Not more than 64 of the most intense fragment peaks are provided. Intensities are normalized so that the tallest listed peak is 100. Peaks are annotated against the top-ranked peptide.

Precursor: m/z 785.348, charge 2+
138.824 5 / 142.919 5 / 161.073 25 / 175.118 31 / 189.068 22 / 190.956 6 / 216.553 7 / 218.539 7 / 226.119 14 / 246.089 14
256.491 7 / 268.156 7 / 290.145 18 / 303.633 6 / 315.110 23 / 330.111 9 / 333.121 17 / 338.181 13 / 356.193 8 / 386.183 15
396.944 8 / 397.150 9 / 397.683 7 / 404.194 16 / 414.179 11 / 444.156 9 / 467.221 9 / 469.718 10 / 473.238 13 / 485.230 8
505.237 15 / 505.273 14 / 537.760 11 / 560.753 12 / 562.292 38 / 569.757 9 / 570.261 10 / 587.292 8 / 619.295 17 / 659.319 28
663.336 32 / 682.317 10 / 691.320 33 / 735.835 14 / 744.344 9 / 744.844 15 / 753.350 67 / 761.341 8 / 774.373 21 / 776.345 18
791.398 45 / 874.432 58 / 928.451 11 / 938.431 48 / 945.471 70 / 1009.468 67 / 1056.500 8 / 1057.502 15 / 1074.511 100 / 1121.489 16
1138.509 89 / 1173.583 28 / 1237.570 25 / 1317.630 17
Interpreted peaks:
m/z 175.118: y1
m/z 290.145: y2
m/z 505.273: y4
m/z 562.292: y5
m/z 663.336: y6
m/z 791.398: y7
m/z 938.431: y8
m/z 469.718: y8++
m/z 1009.468: y9
m/z 505.237: y9++
m/z 1138.509: y10
m/z 569.757: y10++
m/z 1237.570: y11
m/z 619.295: y11++
m/z 691.320: y13++
m/z 189.068: b2
m/z 246.089: b3
m/z 333.121: b4
m/z 774.373: y7-NH3
m/z 874.432: y8-CH4SO
m/z 945.471: y9-CH4SO
m/z 473.238: y9-CH4SO++
m/z 1074.511: y10-CH4SO
m/z 1121.489: y10-NH3
m/z 537.760: y10-CH4SO++
m/z 560.753: y10-H2O++
m/z 1173.583: y11-CH4SO
m/z 587.292: y11-CH4SO++
m/z 1317.630: y13-CH4SO
m/z 659.319: y13-CH4SO++
m/z 682.317: y13-H2O++
m/z 315.110: b4-H2O
m/z 414.179: b5-H2O
m/z 161.073: a2
m/z 753.350: p-CH4SO++
m/z 776.345: p-H2O++
m/z 570.261: y10++ iso1
Putative peptide: GMGSVEAM[Oxidation]QTGSKDR [very high, 99%]
Modifications: oxidation on M8; Elemental formula: C60H104N20O25S2; Calculated monoisotopic mass: 1568.6923 Da; Share of listed intensity explained: 81%; Backbone bonds with an ion: 12 of 14; Taxon: Flavobacterium johnsoniae; Precursor neutral mass: 1568.681 Da

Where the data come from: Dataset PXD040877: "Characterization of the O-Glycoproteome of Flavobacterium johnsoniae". This one is from Flavobacterium johnsoniae UW101. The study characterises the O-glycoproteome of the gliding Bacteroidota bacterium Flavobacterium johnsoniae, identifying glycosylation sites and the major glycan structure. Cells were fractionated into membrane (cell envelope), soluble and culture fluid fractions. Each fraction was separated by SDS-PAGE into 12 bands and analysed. Sample details: strain: UW101; material: soluble fraction; extract: SDS-PAGE gel bands, trypsin digest. Digested with trypsin. The instrument was Orbitrap Fusion Lumos.